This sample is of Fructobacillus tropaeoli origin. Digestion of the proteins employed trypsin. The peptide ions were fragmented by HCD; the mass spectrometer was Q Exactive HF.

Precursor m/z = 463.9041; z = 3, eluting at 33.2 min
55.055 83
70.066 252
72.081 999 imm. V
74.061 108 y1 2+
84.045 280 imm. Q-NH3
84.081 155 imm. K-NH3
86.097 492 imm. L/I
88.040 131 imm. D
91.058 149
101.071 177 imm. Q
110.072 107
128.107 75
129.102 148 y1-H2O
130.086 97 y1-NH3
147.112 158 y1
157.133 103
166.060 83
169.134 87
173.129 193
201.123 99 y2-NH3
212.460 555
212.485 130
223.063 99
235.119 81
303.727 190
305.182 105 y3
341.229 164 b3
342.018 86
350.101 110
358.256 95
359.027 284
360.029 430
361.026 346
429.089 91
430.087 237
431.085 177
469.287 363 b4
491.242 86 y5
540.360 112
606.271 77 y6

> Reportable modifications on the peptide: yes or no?
Modifications to report: none.

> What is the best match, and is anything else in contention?
RLAQVDTDADSAK, probability 99%

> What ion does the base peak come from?
The ion observed at m/z 72.081 is imm. V. It represents the immonium ion of valine.